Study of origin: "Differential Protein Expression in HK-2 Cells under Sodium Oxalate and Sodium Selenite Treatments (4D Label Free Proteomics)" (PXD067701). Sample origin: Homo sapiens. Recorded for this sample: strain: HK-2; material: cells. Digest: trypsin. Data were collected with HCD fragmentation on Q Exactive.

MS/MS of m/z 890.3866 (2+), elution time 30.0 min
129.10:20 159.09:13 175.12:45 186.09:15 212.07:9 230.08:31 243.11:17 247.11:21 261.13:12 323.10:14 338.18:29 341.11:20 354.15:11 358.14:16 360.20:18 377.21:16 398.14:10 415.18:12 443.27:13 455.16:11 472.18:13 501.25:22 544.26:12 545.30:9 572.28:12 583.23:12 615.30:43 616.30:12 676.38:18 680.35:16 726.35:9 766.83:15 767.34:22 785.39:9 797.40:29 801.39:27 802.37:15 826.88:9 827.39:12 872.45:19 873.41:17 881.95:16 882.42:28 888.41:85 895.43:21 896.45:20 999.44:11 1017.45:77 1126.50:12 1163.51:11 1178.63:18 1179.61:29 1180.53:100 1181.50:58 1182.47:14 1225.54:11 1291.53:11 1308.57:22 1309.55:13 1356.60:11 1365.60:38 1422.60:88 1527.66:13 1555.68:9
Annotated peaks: y1 = 175.12, y2 = 338.18, y3 = 501.25, y4 = 615.30, y5 = 801.39, y6 = 888.41, y7 = 1017.45, y8 = 1180.53, y9 = 1308.57, y10 = 1365.60, y11 = 1422.60, b2 = 230.08, b3 = 358.14, b5 = 472.18, y7-H2O = 999.44, y9-NH3 = 1291.53, y12-H2O^2+ = 766.83, y12-NH3^2+ = 767.34, b2-H2O = 212.07, b3-NH3 = 341.11, b4-NH3 = 398.14, b5-NH3 = 455.16, b6-NH3 = 583.23, internal-QG = 186.09, internal-NQ = 243.11, imm. W = 159.09
Likeliest peptide: DNQGGQYESWNYYR - confident
Calculated mass: 1778.7285 Da; Precursor mass error: +16.9 ppm; Explained intensity: 56%; Bonds covered: 12 of 13; Species: Homo sapiens; Termini: one end was not made by the enzyme; Order not shown by the fragments: D1-N2